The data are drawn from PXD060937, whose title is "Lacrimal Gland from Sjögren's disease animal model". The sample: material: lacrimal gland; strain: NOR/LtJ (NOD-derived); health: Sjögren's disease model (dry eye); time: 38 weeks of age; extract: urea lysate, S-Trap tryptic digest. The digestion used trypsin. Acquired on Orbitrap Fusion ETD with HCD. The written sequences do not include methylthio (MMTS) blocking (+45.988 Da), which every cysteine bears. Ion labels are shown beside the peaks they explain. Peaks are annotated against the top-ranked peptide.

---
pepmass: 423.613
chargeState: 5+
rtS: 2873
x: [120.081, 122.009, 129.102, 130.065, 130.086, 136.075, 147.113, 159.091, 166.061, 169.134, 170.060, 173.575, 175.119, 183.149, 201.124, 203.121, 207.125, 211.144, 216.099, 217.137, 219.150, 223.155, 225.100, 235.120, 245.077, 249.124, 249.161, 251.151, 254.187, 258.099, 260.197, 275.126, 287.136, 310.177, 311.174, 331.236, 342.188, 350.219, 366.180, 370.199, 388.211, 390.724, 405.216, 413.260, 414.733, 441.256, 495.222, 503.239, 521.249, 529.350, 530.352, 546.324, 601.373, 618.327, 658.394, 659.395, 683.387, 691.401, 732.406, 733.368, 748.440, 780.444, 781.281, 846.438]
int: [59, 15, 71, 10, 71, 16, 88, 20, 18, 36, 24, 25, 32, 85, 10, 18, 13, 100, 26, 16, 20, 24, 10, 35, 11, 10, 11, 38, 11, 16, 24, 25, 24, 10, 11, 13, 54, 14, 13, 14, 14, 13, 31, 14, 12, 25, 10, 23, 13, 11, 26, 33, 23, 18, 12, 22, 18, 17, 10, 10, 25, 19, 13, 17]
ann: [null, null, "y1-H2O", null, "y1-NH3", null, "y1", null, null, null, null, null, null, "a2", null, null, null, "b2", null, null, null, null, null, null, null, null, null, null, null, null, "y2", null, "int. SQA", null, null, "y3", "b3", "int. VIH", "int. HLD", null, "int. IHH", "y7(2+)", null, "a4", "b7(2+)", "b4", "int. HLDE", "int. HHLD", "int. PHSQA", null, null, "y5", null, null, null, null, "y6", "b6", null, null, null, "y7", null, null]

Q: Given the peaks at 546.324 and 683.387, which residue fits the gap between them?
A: The observed gap, 137.063, agrees with the residue mass of histidine (H), 137.059.

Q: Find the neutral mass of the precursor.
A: M = (m/z − 1.00728) × 5 = 2113.029 Da.

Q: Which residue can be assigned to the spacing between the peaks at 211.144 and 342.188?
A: The interval measures 131.044 and matches methionine (M), residue mass 131.040.

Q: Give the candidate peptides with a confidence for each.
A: PLMVIHHLDECPHSQALK (prob. 99%)

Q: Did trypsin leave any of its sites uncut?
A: It has none.

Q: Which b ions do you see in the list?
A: b2, b3, b4, b6 and b7.

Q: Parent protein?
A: Anterior gradient protein 2 homolog (Agr2, O88312), residues 71 to 88.

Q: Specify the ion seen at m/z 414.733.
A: The peak at m/z 414.733 comes from b7(2+), that is, the first 7 residues (PLMVIHH), charge 2+.